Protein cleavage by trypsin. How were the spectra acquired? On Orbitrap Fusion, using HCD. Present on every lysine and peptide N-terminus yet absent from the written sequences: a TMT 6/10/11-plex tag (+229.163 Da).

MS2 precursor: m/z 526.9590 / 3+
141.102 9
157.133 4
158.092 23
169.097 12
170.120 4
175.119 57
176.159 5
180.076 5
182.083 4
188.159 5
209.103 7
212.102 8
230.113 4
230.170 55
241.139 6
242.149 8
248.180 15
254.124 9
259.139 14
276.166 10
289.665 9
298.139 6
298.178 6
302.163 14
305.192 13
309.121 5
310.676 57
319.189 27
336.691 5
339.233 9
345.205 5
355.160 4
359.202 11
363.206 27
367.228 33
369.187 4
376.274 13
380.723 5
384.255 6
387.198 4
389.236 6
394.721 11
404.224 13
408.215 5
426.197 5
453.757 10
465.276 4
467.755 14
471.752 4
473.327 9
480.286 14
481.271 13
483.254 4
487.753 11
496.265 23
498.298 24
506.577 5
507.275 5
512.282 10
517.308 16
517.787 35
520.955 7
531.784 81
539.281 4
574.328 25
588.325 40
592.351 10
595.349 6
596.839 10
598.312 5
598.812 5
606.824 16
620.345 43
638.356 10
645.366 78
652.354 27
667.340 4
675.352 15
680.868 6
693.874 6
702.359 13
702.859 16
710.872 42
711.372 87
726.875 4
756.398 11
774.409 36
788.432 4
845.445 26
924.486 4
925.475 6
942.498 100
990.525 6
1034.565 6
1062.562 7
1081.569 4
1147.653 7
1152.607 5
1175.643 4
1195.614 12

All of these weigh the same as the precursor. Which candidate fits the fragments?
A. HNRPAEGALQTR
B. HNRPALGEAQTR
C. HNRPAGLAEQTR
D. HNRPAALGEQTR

Which one? A, HNRPAEGALQTR. Matched b and y ions: 21 for A, 15 for B, 16 for C and 15 for D.

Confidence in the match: very high
Annotated peaks:
| m/z | ion |
|---|---|
| 141.10 | int(PA-28) |
| 158.09 | y1-17 |
| 169.10 | int(PA) |
| 175.12 | y1 |
| 212.10 | int(QT-18) |
| 230.11 | int(QT) |
| 230.17 | intact tag |
| 241.14 | b2^2+ |
| 242.15 | int(LQ) |
| 259.14 | y2-17 |
| 276.17 | y2 |
| 298.14 | int(PAE) |
| 310.68 | b3-17^2+ |
| 319.19 | b3^2+ |
| 339.23 | a1 |
| 355.16 | int(PAEG) |
| 359.20 | b4-17^2+ |
| 367.23 | b1 |
| 387.20 | y3-17 |
| 394.72 | b5-17^2+ |
| 404.22 | y3 |
| 426.20 | int(PAEGA) |
| 467.76 | b6^2+ |
| 471.75 | y9^2+ |
| 481.27 | b2 |
| 487.75 | b7-17^2+ |
| 496.27 | b7^2+ |
| 517.31 | y4 |
| 520.96 | precursor-18^3+ |
| 531.78 | b8^2+ |
| 539.28 | int(PAEGAL) |
| 588.33 | b9^2+ |
| 598.31 | y11-17^2+ |
| 598.81 | y11-17^2+ iso1 |
| 606.82 | y11^2+ |
| 620.35 | b3-17 |
| 645.37 | y6 |
| 652.35 | b10^2+ |
| 693.87 | b11-18^2+ |
| 756.40 | y7-18 |
| 774.41 | y7 |
| 788.43 | b5-17 |
| 845.45 | y8 |
| 924.49 | y9-18 |
| 925.48 | y9-17 |
| 942.50 | y9 |
| 1034.57 | a8 |
| 1062.56 | b8 |
| 1081.57 | y10-17 |
| 1147.65 | a9 |
| 1175.64 | b9 |
| 1195.61 | y11-17 |